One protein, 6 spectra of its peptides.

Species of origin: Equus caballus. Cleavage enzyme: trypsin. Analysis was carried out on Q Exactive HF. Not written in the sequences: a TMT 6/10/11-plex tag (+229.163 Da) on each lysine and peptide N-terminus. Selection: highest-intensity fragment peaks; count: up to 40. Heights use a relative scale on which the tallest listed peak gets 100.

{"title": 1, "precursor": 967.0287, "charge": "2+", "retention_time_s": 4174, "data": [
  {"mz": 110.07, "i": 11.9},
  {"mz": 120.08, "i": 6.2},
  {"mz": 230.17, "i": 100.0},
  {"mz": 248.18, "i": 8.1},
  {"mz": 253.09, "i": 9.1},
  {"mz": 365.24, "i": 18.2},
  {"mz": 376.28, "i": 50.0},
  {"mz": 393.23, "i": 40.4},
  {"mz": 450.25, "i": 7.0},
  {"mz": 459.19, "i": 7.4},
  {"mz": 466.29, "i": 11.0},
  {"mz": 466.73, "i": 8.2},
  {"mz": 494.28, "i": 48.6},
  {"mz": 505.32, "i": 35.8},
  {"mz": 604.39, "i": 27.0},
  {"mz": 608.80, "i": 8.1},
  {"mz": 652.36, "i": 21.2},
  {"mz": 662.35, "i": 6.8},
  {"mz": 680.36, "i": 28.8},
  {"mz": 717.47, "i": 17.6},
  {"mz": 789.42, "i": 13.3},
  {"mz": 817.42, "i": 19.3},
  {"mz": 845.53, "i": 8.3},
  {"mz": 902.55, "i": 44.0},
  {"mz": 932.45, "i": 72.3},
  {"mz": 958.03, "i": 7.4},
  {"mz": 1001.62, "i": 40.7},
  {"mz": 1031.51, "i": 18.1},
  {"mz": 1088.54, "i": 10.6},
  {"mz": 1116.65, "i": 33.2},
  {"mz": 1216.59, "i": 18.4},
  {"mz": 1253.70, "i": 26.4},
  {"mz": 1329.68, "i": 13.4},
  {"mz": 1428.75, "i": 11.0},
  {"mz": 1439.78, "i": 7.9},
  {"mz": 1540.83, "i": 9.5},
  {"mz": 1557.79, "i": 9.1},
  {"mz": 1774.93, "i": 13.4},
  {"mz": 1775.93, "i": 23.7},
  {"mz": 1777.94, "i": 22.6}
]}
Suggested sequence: YTWHDVGQLVEK
Est. probability: 99%
Ion assignments: 376.28: y1, 505.32: y2, 604.39: y3, 717.47: y4, 845.53: y5, 902.55: y6, 1001.62: y7, 1116.65: y8, 1253.70: y9, 1439.78: y10, 1540.83: y11, 393.23: b1, 494.28: b2, 680.36: b3, 817.42: b4, 932.45: b5, 1031.51: b6, 1088.54: b7, 1216.59: b8, 608.80: b8 2+, 1329.68: b9, 1428.75: b10, 1557.79: b11, 662.35: b3-H2O, 365.24: a1, 466.29: a2, 652.36: a3, 789.42: a4, 958.03: precursor-H2O 2+, 253.09: int HD, 110.07: immonium H, 230.17: cleaved tag

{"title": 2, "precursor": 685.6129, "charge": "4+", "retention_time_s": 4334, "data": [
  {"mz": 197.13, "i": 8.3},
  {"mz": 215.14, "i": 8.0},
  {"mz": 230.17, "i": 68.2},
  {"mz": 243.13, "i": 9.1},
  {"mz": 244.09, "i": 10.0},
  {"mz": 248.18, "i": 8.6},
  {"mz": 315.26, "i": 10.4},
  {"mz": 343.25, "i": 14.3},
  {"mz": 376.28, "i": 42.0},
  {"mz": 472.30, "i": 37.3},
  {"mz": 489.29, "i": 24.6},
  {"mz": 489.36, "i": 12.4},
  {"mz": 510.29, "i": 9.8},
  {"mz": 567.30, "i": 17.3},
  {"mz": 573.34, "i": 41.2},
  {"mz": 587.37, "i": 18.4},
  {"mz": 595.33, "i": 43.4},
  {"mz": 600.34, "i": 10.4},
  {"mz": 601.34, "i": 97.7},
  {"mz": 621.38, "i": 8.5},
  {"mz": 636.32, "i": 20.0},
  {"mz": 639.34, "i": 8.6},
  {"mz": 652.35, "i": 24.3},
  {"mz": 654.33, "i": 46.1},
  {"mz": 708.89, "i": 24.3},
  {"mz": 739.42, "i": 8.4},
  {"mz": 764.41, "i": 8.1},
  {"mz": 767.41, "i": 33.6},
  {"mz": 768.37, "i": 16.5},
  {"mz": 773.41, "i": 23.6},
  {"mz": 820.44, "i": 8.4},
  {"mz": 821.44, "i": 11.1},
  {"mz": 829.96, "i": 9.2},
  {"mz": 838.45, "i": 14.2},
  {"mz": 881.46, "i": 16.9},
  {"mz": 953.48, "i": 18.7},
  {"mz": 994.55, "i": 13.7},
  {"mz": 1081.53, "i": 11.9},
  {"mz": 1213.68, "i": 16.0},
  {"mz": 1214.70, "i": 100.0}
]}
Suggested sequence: SSYSLADQLELNPDFSRPNK
Est. probability: 99%
Ion assignments: 376.28: y1, 587.37: y3, 489.29: y6 2+, 595.33: y8 2+, 652.35: y9 2+, 708.89: y10 2+, 773.41: y11 2+, 829.96: y12 2+, 567.30: b3, 654.33: b4, 767.41: b5, 838.45: b6, 953.48: b7, 1081.53: b8, 764.41: y11-H2O 2+, 821.44: y12-NH3 2+, 636.32: b4-H2O, 820.44: b6-H2O, 739.42: a5, 215.14: int LE-CO, 243.13: int LE, 244.09: int DQ, 230.17: cleaved tag

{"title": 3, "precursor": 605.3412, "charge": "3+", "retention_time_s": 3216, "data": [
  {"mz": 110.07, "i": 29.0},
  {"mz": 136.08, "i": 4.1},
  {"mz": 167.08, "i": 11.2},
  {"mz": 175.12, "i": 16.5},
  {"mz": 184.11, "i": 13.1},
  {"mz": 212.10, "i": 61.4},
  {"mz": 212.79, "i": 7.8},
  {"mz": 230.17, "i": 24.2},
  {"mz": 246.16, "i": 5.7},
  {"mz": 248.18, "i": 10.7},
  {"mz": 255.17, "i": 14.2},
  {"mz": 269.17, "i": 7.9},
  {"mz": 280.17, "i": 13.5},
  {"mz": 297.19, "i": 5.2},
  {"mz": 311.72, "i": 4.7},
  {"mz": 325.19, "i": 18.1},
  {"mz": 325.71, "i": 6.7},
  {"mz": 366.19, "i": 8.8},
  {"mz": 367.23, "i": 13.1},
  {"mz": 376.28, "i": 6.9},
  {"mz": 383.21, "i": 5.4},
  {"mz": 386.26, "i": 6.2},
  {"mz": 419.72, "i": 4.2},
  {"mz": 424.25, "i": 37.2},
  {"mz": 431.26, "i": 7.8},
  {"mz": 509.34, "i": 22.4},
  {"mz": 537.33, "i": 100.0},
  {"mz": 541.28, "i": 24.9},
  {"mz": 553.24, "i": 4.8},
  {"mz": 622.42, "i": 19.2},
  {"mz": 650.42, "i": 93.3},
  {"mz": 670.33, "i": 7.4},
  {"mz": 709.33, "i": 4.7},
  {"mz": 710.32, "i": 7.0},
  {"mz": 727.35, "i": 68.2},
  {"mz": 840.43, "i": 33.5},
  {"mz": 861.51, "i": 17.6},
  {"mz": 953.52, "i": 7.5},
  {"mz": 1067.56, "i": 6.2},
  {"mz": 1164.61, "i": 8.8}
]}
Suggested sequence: HGLIPNLLGEGTHAR
Est. probability: 99%
Ion assignments: 175.12: y1, 246.16: y2, 383.21: y3, 541.28: y5, 670.33: y6, 727.35: y7, 840.43: y8, 953.52: y9, 1067.56: y10, 1164.61: y11, 367.23: b1, 424.25: b2, 537.33: b3, 269.17: b3 2+, 650.42: b4, 325.71: b4 2+, 861.51: b6, 431.26: b6 2+, 366.19: y3-NH3, 709.33: y7-H2O, 710.32: y7-NH3, 509.34: a3, 622.42: a4, 184.11: int PN-CO, 212.10: int PN, 325.19: int IPN, 110.07: immonium H, 230.17: cleaved tag

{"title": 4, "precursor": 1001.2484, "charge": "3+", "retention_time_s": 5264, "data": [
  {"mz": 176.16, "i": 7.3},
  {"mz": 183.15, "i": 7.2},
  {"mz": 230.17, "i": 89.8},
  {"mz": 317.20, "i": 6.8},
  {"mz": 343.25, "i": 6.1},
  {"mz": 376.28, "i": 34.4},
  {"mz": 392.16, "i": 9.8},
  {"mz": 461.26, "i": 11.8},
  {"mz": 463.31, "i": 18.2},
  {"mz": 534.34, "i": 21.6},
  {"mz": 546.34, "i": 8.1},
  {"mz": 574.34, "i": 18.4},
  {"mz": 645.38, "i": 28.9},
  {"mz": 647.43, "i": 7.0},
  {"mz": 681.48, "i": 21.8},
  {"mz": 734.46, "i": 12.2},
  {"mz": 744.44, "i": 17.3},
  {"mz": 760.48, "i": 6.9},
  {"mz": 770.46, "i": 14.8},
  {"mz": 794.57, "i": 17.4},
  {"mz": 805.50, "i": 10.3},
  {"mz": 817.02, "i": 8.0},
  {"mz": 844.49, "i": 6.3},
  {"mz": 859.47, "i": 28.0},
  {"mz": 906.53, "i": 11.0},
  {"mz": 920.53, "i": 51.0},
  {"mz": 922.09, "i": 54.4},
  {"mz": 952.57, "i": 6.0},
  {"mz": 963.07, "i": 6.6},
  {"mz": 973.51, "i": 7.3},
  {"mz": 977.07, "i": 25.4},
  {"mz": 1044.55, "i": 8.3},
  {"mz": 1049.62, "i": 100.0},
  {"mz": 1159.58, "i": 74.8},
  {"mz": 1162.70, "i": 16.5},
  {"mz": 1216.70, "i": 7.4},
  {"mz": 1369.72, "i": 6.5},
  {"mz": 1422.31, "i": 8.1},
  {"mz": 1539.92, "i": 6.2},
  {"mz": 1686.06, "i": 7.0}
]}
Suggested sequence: SGSLAVDNADPILKIPFASIASK
Est. probability: 99%
Ion assignments: 376.28: y1, 463.31: y2, 534.34: y3, 647.43: y4, 734.46: y5, 805.50: y6, 952.57: y7, 1049.62: y8, 1162.70: y9, 760.48: y10 2+, 817.02: y11 2+, 922.09: y13 2+, 317.20: b1, 461.26: b3, 574.34: b4, 645.38: b5, 744.44: b6, 859.47: b7, 973.51: b8, 1044.55: b9, 1159.58: b10, 1369.72: b12, 920.53: b14 2+, 977.07: b15 2+, 546.34: a4, 681.48: int PILK, 794.57: int PILKI, 230.17: cleaved tag

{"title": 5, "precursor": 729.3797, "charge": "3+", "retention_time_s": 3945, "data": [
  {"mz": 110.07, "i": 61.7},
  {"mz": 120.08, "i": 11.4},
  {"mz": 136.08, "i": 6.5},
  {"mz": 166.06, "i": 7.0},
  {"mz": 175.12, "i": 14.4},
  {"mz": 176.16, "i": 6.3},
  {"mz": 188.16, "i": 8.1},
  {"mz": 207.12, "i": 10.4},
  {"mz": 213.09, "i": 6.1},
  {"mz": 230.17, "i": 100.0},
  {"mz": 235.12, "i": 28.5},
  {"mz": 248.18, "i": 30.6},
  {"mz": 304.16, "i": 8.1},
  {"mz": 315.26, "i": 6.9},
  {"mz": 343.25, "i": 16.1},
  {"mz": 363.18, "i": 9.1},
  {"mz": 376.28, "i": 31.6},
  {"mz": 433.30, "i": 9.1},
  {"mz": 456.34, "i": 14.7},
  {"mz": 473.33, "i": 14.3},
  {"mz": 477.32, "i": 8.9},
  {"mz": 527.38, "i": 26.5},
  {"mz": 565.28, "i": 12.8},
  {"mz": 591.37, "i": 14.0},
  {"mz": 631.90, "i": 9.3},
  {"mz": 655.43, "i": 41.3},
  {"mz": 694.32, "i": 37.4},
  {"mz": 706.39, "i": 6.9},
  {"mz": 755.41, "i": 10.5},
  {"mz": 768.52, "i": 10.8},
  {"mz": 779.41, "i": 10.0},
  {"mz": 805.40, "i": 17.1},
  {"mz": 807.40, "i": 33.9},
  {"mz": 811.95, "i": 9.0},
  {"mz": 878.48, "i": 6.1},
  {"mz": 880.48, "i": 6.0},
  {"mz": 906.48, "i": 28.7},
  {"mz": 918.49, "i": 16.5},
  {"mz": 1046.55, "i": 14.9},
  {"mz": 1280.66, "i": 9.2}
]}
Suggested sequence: GYDELVPHQISVVSEER
Est. probability: 99%
Ion assignments: 175.12: y1, 304.16: y2, 805.40: y7, 918.49: y8, 1046.55: y9, 1280.66: y11, 565.28: b3, 694.32: b4, 807.40: b5, 906.48: b6, 779.41: a5, 878.48: a6, 363.18: int PHQ, 110.07: immonium H, 136.08: immonium Y, 230.17: cleaved tag
Likely also present: ILAQITGTEHLKESETDNTK/4 at m/z 729.66, with 376.28: y1, 456.34: b2, 477.32: y2, 527.38: b3, 591.37: y3, 655.43: b4, 706.39: y4, 768.52: b5

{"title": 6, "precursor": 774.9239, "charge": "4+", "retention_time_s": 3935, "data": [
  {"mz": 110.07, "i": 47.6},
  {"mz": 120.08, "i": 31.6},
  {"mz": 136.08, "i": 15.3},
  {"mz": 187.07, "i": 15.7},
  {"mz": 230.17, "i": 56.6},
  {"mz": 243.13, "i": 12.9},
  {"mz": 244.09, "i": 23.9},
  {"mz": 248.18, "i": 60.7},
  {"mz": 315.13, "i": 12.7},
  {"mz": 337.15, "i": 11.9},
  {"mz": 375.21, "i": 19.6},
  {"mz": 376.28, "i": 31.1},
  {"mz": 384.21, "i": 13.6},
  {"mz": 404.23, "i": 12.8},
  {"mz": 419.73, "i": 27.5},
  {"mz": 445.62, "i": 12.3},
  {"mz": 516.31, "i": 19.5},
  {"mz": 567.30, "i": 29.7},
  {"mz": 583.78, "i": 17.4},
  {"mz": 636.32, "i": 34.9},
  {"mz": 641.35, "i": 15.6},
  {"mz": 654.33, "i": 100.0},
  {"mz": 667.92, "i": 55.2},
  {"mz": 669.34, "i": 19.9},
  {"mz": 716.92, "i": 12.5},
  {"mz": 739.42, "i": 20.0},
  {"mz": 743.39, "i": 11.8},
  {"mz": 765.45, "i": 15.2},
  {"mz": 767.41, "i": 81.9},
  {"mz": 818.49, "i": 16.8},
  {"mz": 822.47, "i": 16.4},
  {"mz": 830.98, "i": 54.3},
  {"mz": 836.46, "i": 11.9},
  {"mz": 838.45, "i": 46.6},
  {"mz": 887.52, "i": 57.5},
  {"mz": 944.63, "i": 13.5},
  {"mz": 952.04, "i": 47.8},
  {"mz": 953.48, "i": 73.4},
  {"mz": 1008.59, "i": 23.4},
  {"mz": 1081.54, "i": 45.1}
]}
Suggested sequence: SSYSLADQLELNPDFSRPNKK
Est. probability: 99%
Ion assignments: 376.28: y1, 944.63: y4, 667.92: y7 2+, 445.62: y7 3+, 516.31: y9 3+, 830.98: y10 2+, 887.52: y11 2+, 952.04: y12 2+, 1008.59: y13 2+, 404.23: b2, 567.30: b3, 654.33: b4, 767.41: b5, 838.45: b6, 953.48: b7, 1081.54: b8, 716.92: y8-NH3 2+, 765.45: y9-NH3 2+, 822.47: y10-NH3 2+, 636.32: b4-H2O, 739.42: a5, 187.07: int AD, 243.13: int LE, 244.09: int DQ, 315.13: int ADQ, 120.08: immonium F, 136.08: immonium Y, 230.17: cleaved tag

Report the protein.
Glycogen debranching enzyme (AGL, A8BQB4).